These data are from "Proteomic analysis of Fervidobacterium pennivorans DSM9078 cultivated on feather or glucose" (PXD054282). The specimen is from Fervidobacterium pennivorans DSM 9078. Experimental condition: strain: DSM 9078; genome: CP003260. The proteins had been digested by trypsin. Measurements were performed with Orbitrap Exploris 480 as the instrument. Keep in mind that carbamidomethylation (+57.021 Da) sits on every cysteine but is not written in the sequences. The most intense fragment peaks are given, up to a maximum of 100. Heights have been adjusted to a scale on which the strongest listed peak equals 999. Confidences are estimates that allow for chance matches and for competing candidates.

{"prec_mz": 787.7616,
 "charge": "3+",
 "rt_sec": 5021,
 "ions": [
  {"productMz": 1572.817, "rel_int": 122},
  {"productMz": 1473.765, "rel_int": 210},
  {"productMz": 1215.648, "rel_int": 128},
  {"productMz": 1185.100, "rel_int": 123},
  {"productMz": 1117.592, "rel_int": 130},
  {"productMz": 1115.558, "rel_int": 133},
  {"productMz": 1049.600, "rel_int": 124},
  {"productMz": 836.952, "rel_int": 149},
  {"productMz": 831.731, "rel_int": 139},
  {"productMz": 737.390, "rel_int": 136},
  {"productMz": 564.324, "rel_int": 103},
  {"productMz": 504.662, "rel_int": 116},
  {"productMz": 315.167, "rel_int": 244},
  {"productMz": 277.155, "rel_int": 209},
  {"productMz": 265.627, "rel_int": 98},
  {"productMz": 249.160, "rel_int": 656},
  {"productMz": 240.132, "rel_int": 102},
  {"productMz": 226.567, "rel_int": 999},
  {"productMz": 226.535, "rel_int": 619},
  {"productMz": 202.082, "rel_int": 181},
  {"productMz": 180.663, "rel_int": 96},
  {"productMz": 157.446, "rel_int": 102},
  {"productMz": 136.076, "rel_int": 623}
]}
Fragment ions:
mz,ion
1115.558,y9
1473.765,y13
737.390,y13²⁺
1572.817,y14
277.155,b2
249.160,a2
315.167,LSN internal
136.076,imm Y
Suggested sequence: YLSNLVVVTGTVSSVEKYQFK
Certainty: 60%